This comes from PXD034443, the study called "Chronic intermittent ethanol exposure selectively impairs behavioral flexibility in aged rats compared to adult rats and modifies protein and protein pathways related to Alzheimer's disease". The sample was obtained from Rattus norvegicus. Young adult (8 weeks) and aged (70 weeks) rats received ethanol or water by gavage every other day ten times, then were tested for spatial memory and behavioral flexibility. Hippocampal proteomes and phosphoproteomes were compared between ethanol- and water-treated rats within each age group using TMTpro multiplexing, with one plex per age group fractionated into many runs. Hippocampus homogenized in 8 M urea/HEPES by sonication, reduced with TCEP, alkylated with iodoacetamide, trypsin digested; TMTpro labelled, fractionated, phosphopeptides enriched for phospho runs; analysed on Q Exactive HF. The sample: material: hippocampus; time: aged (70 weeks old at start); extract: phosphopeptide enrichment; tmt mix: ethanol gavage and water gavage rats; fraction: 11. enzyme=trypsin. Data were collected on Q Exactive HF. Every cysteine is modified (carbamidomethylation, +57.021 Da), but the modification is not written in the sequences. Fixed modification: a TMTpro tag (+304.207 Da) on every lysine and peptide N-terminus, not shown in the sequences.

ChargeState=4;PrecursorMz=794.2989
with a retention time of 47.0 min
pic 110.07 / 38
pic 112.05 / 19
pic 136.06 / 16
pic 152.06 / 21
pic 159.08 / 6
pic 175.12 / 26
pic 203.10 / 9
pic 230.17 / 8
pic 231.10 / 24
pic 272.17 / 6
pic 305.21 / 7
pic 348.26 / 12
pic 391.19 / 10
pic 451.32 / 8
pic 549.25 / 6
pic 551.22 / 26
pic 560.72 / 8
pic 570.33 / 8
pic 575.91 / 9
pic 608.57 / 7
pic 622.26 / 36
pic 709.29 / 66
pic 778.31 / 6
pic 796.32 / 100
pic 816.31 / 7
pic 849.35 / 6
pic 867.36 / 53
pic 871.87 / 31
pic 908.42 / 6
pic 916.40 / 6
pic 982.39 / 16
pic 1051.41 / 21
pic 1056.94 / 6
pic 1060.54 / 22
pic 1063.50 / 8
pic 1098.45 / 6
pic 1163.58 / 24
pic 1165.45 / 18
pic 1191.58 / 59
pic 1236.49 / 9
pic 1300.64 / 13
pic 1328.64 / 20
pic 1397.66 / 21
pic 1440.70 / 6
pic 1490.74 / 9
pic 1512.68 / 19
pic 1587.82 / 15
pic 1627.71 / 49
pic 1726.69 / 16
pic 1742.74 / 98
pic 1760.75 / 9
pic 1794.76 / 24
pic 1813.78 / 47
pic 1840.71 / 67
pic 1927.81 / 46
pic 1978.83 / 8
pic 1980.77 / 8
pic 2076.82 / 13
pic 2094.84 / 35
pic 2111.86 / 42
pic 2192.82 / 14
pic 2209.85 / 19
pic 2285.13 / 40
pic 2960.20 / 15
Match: RYESYGMHS[Phospho]DDDANS[Phospho]DASSACSER
Confidence in the match: 0.99
Other possibilities: none
Modified residues: phosphorylation on S9 and phosphorylation on S15
Formula: C113[13C]7H183N35[15N]2O56P2S2
Theoretical neutral mass: 3173.1702 Da
Mass error: -1.2 ppm
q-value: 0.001
Measured neutral mass: 3173.166 Da
Order not shown by the fragments: R1-G6, S9-D12, A13-S15, S22-E23
Matched peaks:
  175.12 y1
  391.19 y3
  551.22 y4
  622.26 y5
  709.29 y6
  796.32 y7
  867.36 y8
  982.39 y9
  1060.54 b6
  1191.58 b7
  1328.64 b8
  1840.71 b12
  778.31 y7-H2O
  849.35 y8-H2O
  1051.41 y10-H3PO4
  1165.45 y11-H3PO4
  1236.49 y12-H3PO4
  1397.66 b9-H3PO4
  1512.68 b10-H3PO4
  1627.71 b11-H3PO4
  1742.74 b12-H3PO4
  871.87 b12-H3PO4^2+
  1813.78 b13-H3PO4
  1927.81 b14-H3PO4
  2209.85 b16-H3PO4
  1163.58 a7
  1300.64 a8
  159.08 int AS
  110.07 imm. H
  305.21 cleaved tag